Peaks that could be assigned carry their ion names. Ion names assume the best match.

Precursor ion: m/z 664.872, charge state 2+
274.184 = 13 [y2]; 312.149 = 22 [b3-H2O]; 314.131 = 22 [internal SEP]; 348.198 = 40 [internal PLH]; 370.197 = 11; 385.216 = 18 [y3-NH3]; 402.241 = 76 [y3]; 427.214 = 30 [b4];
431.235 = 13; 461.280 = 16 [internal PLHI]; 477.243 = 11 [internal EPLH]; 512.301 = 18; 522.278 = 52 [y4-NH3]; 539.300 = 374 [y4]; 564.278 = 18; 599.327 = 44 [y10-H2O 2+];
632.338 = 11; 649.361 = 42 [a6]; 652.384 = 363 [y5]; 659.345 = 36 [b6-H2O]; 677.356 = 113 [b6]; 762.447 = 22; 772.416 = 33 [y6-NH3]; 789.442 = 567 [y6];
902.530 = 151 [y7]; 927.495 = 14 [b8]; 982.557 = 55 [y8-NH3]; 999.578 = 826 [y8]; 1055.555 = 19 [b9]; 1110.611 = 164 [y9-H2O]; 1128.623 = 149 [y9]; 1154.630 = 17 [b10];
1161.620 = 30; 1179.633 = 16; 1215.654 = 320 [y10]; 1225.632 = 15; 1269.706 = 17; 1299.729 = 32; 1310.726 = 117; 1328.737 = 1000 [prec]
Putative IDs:
- ISEPLHIHQVR, probability 0.99
Mods: none
Explained intensity: 93%
Bonds covered: 10 of 10
From protein: Acyl-coenzyme A thioesterase 9, mitochondrial (Acot9, Q9R0X4)
Measured neutral mass: 1327.729 Da
Residues whose order the peaks leave open: none

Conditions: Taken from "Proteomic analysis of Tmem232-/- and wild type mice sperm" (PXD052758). The sample material stems from Mus musculus. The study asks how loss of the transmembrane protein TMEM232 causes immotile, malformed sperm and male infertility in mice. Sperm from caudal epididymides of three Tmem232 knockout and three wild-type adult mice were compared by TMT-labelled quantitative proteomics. The sample: material: sperm from caudal epididymis; time: 8 weeks old; multiplexed genotypes: Tmem232 knockout and wild type. Peptides were generated by digestion with trypsin. Spectra from timsTOF Pro. Multiply charged fragments may be listed at their singly charged m/z, since the data were charge-deconvoluted.